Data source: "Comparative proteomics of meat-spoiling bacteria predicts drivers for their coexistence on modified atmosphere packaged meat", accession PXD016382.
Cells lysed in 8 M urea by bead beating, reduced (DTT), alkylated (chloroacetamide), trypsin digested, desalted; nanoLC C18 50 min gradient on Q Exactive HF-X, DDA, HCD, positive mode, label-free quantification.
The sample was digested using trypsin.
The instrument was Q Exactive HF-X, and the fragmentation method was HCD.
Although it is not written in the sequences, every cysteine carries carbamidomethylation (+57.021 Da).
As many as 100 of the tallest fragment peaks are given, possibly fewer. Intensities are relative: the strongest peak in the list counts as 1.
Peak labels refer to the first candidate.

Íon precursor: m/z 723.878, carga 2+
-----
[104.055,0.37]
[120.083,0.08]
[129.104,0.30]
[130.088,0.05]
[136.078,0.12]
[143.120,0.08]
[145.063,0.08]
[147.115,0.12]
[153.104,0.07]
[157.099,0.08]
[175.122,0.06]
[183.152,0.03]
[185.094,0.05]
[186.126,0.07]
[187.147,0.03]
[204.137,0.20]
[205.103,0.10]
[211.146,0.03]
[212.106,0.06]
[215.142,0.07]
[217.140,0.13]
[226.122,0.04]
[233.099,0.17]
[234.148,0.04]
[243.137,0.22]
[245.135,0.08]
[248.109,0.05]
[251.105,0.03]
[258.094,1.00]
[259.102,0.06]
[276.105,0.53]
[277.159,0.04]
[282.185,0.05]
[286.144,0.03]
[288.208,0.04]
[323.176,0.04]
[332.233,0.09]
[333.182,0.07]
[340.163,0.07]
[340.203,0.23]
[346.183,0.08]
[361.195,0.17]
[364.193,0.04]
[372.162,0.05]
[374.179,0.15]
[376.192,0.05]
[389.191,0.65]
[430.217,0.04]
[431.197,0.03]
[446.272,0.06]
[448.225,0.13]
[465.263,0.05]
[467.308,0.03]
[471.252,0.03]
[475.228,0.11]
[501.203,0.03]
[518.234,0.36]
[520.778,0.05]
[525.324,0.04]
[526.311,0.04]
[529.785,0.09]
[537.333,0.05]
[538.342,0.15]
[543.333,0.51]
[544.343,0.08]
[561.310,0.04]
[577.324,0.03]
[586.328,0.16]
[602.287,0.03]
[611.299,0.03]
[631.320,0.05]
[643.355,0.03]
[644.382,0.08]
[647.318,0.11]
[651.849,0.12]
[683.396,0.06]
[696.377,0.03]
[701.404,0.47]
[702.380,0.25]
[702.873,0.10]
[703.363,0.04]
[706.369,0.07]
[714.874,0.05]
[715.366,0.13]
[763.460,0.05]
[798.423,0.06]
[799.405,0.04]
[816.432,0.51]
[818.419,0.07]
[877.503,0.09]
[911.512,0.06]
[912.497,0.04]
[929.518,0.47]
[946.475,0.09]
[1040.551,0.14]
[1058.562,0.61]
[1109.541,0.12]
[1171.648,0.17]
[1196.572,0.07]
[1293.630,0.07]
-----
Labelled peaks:
- 147.115: y1
- 204.137: y2
- 332.233: y3
- 543.333: y5
- 644.382: y6
- 701.404: y7
- 816.432: y8
- 929.518: y9
- 465.263: y9(2+)
- 1058.562: y10
- 529.785: y10(2+)
- 1171.648: y11
- 586.328: y11(2+)
- 651.849: y12(2+)
- 145.063: b1
- 276.105: b2
- 389.191: b3
- 518.234: b4
- 631.320: b5
- 129.104: y1-H2O
- 130.088: y1-NH3
- 186.126: y2-H2O
- 526.311: y5-NH3
- 683.396: y7-H2O
- 798.423: y8-H2O
- 799.405: y8-NH3
- 911.512: y9-H2O
- 912.497: y9-NH3
- 1040.551: y10-H2O
- 520.778: y10-H2O(2+)
- 577.324: y11-H2O(2+)
- 258.094: b2-H2O
- 248.109: a2
- 361.195: a3
- 714.874: prec-H2O(2+)
- 715.366: prec-NH3(2+)
- 212.106: int. PN
- 215.142: int. IE-CO
- 217.140: int. MI-CO
- 243.137: int. IE
- 245.135: int. MI
- 286.144: int. LDG
- 340.203: int. PNK
- 374.179: int. MIE
- 471.252: int. IELD
- 104.055: imm. M
Top candidate: (+43.01)-TMIELDGTPNKGK (confidence 90%)
Modified residues: carbamylation on the N-terminus
Formula: C60H103N17O22S
Matched intensity: 71%
Order not shown by the fragments: P9-N10